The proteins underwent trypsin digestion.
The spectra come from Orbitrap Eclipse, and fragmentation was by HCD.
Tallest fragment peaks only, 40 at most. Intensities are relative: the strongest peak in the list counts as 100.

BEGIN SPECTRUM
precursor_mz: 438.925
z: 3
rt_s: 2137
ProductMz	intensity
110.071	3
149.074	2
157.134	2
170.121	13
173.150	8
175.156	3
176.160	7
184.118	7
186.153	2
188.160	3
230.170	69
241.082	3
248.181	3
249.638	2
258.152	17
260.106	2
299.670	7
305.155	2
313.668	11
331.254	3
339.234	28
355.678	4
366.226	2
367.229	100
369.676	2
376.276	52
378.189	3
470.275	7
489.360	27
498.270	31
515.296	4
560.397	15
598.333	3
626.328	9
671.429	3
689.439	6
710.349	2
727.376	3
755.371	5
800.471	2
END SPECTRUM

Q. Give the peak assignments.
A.
110.07 → immonium H
184.12 → b1 2+
230.17 → cleaved tag
249.64 → b2 2+
260.11 → internal MQ
305.16 → b3-NH3 2+
313.67 → b3 2+
339.23 → a1
367.23 → b1
369.68 → b4-NH3 2+
376.28 → y1
378.19 → b4 2+
470.28 → a2
489.36 → y2
498.27 → b2
560.40 → y3
598.33 → a3
626.33 → b3
671.43 → y4-H2O
689.44 → y4
727.38 → a4
755.37 → b4
800.47 → y5-NH3

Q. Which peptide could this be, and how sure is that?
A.
* [TMT6plex]-HMQEALK[TMT6plex] [0.99]

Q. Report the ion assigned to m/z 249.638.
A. That peak, m/z 249.638, is b2 2+: the first 2 residues (HM), charge 2+.

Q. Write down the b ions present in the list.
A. b1, b2, b3 and b4.